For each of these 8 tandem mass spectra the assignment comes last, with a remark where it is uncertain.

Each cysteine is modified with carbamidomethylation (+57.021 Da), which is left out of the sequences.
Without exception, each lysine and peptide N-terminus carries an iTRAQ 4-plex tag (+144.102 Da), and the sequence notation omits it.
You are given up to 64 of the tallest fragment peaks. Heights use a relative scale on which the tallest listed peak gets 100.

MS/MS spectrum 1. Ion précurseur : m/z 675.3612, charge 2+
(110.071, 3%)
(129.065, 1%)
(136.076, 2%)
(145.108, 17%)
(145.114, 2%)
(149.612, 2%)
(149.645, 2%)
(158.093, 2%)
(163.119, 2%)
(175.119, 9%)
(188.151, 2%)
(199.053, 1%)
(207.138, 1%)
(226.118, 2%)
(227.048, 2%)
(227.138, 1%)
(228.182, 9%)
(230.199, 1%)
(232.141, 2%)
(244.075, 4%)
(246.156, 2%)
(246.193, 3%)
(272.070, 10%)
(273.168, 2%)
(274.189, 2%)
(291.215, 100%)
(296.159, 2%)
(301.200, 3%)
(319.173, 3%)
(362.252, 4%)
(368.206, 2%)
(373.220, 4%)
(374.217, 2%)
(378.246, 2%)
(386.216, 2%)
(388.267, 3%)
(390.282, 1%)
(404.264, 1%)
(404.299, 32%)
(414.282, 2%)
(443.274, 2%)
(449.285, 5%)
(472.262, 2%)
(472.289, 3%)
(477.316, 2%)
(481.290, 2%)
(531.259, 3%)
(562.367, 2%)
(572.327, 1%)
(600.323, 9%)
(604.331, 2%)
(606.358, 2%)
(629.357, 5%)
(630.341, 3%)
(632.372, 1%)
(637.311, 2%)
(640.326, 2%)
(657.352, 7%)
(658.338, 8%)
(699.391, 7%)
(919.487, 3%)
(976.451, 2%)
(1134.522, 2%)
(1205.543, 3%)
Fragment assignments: no assignments
Proposed peptides: unidentified

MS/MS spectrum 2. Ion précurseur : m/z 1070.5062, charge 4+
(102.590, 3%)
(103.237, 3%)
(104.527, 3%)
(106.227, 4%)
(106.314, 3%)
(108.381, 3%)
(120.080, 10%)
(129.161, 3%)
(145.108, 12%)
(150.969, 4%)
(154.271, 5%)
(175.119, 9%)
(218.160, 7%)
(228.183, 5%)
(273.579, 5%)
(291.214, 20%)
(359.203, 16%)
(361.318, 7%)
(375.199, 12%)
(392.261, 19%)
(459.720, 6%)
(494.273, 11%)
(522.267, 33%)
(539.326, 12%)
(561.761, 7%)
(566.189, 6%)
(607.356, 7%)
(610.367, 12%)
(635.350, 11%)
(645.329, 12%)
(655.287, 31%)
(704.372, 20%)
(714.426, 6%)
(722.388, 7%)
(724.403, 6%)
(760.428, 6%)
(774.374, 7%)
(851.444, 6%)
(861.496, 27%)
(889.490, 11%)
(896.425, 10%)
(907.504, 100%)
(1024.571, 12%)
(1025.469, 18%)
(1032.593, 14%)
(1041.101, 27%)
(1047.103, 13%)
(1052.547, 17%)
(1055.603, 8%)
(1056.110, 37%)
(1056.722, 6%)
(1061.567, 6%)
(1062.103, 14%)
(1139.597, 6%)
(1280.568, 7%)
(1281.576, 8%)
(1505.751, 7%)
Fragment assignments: no assignments
Proposed peptides: no peptide assigned

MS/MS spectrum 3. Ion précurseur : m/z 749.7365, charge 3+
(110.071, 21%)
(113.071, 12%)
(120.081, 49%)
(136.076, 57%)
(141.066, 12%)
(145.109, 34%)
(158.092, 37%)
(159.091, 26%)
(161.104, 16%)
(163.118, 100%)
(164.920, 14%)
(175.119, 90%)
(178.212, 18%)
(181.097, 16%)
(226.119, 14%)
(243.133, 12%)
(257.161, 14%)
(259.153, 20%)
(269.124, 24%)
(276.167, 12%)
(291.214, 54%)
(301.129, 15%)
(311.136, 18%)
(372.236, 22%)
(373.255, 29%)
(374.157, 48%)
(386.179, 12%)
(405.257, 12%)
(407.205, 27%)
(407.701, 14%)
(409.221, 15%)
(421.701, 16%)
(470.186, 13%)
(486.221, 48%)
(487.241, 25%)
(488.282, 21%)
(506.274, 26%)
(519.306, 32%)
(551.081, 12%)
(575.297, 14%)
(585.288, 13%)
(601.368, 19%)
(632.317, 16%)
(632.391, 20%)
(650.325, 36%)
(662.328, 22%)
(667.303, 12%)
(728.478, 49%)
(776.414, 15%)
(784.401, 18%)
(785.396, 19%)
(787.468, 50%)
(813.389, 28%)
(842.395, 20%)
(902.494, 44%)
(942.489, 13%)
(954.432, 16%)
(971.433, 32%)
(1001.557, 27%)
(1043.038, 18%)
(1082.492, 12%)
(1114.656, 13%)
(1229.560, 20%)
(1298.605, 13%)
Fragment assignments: no assignments
Proposed peptides: unassigned

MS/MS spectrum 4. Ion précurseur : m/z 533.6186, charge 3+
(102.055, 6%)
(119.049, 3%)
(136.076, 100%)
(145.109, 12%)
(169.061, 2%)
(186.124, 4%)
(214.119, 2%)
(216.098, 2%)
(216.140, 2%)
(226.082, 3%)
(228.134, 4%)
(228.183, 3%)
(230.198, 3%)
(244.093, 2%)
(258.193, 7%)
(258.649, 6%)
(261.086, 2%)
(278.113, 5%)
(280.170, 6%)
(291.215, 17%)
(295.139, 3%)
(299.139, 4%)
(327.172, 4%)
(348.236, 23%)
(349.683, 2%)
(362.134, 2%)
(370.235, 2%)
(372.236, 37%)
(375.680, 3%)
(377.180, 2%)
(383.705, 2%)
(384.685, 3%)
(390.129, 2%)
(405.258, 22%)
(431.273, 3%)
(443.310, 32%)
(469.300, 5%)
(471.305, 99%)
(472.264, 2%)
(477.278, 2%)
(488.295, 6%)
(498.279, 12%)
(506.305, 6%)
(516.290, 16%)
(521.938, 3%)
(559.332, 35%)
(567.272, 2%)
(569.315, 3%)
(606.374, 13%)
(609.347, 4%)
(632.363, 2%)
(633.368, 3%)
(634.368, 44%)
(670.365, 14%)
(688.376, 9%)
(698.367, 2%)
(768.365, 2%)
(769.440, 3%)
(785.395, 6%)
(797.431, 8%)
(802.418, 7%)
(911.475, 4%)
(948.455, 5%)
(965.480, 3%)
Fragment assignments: no assignments
Proposed peptides: none found

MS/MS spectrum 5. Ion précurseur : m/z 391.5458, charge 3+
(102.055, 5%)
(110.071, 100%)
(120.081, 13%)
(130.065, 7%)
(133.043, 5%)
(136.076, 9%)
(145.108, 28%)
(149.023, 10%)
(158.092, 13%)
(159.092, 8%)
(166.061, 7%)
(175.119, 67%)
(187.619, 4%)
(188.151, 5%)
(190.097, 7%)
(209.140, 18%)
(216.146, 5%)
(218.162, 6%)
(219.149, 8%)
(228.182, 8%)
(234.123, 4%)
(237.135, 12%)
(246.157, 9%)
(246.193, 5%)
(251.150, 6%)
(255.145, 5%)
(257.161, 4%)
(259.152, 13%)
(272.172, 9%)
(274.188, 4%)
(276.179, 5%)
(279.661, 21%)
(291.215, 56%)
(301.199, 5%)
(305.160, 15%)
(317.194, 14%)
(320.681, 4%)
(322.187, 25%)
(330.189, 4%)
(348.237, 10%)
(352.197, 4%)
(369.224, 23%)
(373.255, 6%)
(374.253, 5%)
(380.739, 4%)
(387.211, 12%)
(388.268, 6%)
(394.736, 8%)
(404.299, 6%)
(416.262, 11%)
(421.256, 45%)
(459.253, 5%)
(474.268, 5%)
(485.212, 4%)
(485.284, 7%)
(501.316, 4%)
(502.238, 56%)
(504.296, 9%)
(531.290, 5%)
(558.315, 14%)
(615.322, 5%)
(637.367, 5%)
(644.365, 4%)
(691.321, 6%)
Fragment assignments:
- 110.07: immonium H
- 120.08: immonium F
- 145.11: whole tag
- 158.09: y1-NH3
- 175.12: y1
- 209.14: int. HV-CO
- 237.14: int. HV
- 251.15: int. IH
- 259.15: b1
- 279.66: y4²⁺
- 305.16: y2-NH3
- 322.19: y2
- 387.21: b2
- 421.26: y3
- 485.21: b3-NH3
- 502.24: b3
- 558.32: y4
- 615.32: b4
Proposed peptides:
#1 NQDIHVFR: 0.95
Theoretical neutral mass: 1171.6220 Da; Explained intensity: 57%; Cleavages seen: 7 of 7; Organism: Mus musculus; Order not shown by the fragments: none

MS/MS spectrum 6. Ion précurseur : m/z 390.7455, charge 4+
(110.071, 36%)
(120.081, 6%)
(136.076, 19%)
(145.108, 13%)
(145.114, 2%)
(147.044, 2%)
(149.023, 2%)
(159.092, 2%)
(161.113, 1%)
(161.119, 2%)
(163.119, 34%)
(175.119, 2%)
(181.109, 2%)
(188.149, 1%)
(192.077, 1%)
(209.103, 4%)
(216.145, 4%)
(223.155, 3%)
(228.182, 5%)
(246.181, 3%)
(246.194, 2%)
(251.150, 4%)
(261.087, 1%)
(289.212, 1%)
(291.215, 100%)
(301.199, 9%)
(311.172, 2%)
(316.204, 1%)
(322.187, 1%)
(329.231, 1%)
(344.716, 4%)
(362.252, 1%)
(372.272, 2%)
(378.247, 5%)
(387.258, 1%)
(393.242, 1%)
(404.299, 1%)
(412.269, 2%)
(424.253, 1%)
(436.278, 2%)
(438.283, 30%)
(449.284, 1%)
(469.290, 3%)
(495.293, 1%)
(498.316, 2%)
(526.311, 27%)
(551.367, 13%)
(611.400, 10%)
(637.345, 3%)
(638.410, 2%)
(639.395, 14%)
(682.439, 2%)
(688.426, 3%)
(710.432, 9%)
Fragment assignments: no assignments
Proposed peptides: no peptide assigned

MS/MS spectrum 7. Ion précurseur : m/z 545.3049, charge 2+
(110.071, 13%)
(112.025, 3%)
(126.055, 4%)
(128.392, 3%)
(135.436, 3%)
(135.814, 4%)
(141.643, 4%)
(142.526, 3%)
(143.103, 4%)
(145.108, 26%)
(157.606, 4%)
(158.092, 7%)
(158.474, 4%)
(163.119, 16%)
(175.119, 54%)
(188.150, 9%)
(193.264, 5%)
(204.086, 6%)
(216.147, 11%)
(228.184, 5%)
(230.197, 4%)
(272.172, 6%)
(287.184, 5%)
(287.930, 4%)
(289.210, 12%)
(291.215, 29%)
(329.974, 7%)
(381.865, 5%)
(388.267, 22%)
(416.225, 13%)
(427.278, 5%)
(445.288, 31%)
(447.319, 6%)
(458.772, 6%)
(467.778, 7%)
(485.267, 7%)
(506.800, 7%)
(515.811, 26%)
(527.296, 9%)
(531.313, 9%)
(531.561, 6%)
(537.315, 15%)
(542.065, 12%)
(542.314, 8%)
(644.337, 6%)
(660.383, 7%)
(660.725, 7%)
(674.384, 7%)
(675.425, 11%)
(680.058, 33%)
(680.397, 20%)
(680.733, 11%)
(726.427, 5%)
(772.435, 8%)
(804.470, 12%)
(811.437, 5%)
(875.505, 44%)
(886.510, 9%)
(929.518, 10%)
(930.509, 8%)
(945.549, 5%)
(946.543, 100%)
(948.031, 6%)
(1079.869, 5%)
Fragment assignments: no assignments
Proposed peptides: unidentified

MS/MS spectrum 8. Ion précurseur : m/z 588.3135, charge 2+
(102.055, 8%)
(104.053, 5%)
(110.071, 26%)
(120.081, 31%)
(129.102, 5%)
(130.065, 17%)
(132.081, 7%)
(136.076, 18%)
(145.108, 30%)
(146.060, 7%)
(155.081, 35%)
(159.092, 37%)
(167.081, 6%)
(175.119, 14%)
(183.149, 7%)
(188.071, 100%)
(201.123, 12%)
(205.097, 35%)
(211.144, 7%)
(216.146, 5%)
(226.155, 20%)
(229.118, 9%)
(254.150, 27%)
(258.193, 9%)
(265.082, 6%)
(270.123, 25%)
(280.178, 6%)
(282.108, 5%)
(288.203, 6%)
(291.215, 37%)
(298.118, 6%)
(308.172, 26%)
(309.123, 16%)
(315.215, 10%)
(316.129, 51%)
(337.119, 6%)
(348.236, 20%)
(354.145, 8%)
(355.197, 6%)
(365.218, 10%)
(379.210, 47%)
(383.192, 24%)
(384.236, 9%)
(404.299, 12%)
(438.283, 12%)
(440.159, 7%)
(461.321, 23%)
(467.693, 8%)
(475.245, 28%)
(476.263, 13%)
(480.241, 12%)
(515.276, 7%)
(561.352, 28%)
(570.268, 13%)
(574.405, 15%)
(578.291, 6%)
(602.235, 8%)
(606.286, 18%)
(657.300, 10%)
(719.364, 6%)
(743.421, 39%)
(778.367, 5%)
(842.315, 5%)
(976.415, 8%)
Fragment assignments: no assignments
Proposed peptides: unknown

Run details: The sample material stems from Mus musculus. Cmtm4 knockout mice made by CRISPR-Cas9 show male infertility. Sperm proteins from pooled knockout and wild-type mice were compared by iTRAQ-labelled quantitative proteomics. The sample: material: sperm; itraq mix: Cmtm4 knockout and wild type. The sample was digested using trypsin. Data acquired on Q Exactive.